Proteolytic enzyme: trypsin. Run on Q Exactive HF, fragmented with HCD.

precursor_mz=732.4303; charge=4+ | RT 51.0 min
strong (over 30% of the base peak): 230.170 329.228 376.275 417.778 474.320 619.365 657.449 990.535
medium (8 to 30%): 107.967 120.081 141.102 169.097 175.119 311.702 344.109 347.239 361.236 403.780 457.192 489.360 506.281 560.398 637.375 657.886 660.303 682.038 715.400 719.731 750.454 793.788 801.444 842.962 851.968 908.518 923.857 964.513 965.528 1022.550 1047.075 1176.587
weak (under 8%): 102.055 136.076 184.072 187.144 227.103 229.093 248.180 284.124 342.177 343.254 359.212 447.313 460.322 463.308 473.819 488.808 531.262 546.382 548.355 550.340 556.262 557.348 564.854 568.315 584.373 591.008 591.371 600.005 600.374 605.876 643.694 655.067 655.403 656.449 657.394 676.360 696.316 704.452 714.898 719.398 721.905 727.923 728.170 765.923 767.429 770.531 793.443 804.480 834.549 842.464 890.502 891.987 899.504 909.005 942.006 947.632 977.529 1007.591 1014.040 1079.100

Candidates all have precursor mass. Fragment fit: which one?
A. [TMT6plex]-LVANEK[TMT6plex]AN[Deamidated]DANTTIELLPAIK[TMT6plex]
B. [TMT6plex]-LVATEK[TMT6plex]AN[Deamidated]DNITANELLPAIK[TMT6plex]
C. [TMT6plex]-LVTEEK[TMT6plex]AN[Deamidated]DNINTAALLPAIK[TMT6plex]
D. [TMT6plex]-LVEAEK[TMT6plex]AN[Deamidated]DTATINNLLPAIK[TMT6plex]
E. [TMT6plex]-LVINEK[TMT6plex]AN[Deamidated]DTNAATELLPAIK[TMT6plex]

[TMT6plex]-LVEAEK[TMT6plex]AN[Deamidated]DTATINNLLPAIK[TMT6plex], option D. b and y ions matched to peaks: 11 for A, 9 for B, 10 for C, 17 for D and 11 for E.

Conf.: 95%
Interpreted peaks: immonium E 102.055; cleaved tag 230.170; y4 2+ 329.228; internal-INN 342.177; b1 343.254; y1 376.275; y2 489.360; y3 560.398; b6 2+ 564.854; b7-H2O 2+ 591.371; b7 2+ 600.374; y4 657.449; b8 2+ 657.886; b9 2+ 715.400; prec-H2O 4+ 727.923; prec-NH3 4+ 728.170; b10 2+ 765.923; y5 770.531; b11 2+ 801.444; b12-H2O 2+ 842.962; b12 2+ 851.968; b13-H2O 2+ 899.504; b14 2+ 965.528; b15-NH3 2+ 1014.040; b15 2+ 1022.550; b16 2+ 1079.100